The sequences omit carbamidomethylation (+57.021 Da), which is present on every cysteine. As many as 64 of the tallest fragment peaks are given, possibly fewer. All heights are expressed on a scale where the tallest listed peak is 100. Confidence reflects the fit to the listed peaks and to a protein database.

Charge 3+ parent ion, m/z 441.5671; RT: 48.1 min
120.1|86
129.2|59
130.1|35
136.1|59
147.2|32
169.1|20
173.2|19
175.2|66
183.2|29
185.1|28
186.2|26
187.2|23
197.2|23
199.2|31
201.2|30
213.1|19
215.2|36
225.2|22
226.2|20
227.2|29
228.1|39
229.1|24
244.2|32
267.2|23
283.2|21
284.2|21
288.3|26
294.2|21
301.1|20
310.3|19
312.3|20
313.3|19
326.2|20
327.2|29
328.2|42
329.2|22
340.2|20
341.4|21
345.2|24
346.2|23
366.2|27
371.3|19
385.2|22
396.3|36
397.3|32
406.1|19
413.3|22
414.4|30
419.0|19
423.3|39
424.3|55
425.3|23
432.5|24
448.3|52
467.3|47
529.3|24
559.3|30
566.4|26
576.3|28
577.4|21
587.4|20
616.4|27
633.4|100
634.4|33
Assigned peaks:
136.1	imm(Y)
175.2	y1
228.1	b2
288.3	y2
310.3	b3-17
327.2	b3
414.4	b4
448.3	y3
559.3	y4-17 or b5-18
576.3	y4
633.4	y5
634.4	y5 isotope
ID: INVSYLGQCLR (confidence 0.99)
PTMs: only the fixed ones | Formula: C57H95N17O17S | Monoisotopic mass: 1321.6813 Da | Mass error: -1.3 ppm | Intensity explained: 26% | Cleavages seen: 8 of 10 | Protein: EF-hand domain-containing protein (A0A913XLK2) | Protein positions: 29-39 | Protein's organism: Exaiptasia diaphana | Neutral mass: 1321.679 Da | Residues whose order the peaks leave open: I1-N2, Y5-L6

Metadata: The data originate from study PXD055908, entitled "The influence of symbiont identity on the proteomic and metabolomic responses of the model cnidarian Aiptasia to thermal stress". Organism: Exaiptasia diaphana. Sample details: material: host tissue fraction (symbionts removed). The peptides come from proteins digested with trypsin. Acquisition details: instrument Orbitrap Fusion Lumos, fragmentation HCD. Expect fragment mass errors of up to 0.5 m/z.